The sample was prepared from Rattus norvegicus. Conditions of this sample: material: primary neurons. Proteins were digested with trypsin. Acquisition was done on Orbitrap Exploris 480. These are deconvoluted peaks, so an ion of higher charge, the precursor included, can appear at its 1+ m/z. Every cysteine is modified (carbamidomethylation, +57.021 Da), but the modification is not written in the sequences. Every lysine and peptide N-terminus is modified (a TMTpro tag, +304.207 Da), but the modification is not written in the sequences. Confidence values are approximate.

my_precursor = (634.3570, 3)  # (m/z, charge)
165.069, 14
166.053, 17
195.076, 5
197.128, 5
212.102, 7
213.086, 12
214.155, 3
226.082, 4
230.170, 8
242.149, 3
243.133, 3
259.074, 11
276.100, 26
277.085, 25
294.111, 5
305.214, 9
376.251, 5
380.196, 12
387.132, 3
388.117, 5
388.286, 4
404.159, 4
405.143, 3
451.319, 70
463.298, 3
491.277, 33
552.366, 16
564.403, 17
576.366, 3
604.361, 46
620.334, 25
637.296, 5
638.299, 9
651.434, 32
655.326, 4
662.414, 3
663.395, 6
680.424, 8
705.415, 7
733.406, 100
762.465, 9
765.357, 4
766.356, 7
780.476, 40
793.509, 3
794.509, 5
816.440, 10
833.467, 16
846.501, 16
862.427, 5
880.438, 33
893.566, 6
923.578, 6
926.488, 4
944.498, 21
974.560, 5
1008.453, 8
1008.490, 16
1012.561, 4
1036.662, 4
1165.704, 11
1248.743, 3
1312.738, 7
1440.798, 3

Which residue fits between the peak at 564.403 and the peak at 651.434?
Subtraction gives 87.031, which matches the residue mass of serine (S) (87.032).

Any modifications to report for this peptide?
Yes, this peptide has oxidation on M5.

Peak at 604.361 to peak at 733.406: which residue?
Observed 129.045, residue mass 129.043, matched to glutamate (E).

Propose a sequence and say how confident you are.
* ADLEM[Oxidation]QIESLK - 99%

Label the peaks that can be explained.
214.16 = int(QI-28); 242.15 = int(QI); 243.13 = int(LE); 259.07 = int(EM[Oxidation]-18); 276.10 = int(M[Oxidation]Q); 277.09 = int(EM[Oxidation]); 305.21 = tag ion; 376.25 = b1; 387.13 = int(EM[Oxidation]Q-18); 405.14 = int(EM[Oxidation]Q); 451.32 = y1; 491.28 = b2; 564.40 = y2; 576.37 = a3; 604.36 = b3; 651.43 = y3; 733.41 = b4; 762.47 = y4-18; 780.48 = y4; 816.44 = b5-64; 862.43 = b5-18; 880.44 = b5; 893.57 = y5; 944.50 = b6-64; 1008.49 = b6

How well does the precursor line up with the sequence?
The calculated value is m/z 634.3564, and the resulting error is +1.0 ppm.

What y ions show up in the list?
y1, y2, y3, y4 and y5.

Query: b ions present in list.
b1, b2, b3, b4, b5 and b6.

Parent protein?
Keratin, type I cytoskeletal 14 (Krt14, Q6IFV1), residues 240 to 250 (not unique: other genes encoding it, 1).